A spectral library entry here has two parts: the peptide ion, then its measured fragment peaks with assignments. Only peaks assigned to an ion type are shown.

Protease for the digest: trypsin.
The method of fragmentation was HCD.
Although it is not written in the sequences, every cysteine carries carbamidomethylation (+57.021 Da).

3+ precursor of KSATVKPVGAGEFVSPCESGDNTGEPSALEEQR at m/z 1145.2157
1975.827 (18) (y18),
1589.700 (13) (y15),
1502.669 (14) (y14),
1336.126 (17) (b27-H2O^2),
1330.622 (14) (y12),
1216.577 (11) (y11),
1139.528 (22) (parent-NH3^3),
1115.531 (29) (y10),
1058.504 (8) (y9),
1031.933 (14) (y19^2),
988.412 (21) (y18^2),
929.467 (100) (y8),
832.417 (6) (y7),
745.385 (8) (y6),
674.344 (12) (y5),
561.261 (15) (y4),
474.164 (7) (internal SPCE),
432.219 (14) (y3),
387.131 (10) (internal PCE),
359.192 (9) (internal SATV),
325.187 (6) (internal PVGA),
303.177 (18) (y2),
260.123 (11) (internal SAT),
258.090 (12) (internal PC),
242.113 (14) (internal SAT-H2O),
230.096 (7) (internal PC-CO),
185.092 (9) (internal SP),
175.119 (14) (y1),
157.097 (7) (internal VG)
How sure: 99%